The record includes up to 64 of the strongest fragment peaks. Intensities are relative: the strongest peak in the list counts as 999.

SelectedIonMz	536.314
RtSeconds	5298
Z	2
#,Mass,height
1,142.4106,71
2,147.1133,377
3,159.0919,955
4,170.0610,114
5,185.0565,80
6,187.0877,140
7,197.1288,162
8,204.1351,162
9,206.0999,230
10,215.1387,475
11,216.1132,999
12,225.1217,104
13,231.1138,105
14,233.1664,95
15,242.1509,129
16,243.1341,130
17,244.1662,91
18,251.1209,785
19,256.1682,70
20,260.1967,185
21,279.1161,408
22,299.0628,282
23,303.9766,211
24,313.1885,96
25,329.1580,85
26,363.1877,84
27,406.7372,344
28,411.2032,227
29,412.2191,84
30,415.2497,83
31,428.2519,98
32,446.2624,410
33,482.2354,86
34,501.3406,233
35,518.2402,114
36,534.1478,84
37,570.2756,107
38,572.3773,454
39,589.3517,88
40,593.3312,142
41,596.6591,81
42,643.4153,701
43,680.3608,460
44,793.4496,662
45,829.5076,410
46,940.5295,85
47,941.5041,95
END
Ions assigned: y(1) +K = 147.1133 | y(2) +L = 260.1967 | y(4) +LQ = 501.3406 | y(5) +A = 572.3773 | y(6) +A = 643.4153 | y(7)²⁺ +W = 415.2497 | b(2) +EL = 243.1341 | y(7)-NH3²⁺ = 406.7372 | b(2)-H2O = 225.1217 | b(3)-H2O = 411.2032 | b(4)-H2O = 482.2354 | a(2) = 215.1387 | int. LQ = 242.1509 | int. AAL = 256.1682 | int. ALQ = 313.1885 | immonium W = 159.0919
Call: ELWAALQLK
Assignment confidence: confident, 99%
Other contenders: none in contention
Modified residues: none; Matched intensity: 40%; Bonds covered: 6 of 8; Protein match: protein-ribulosamine 3-kinase (FN3KRP, Q0P592); Position in protein: 191-199; Order not fixed by the main ion series: E1-L2, L6-Q7
Probably co-isolated: MFLSFPTTK (2+, m/z 536.28): b(2) = 279.1161 | y(4) = 446.2624 | y(5) = 593.3312 | y(6) = 680.3608 | y(7) = 793.4496

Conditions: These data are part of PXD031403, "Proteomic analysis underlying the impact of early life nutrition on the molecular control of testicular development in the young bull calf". The analysed material came from Bos taurus. Experimental condition: material: testes parenchyma. Digest: trypsin. Fragmentation was carried out by HCD, with Q Exactive as the instrument.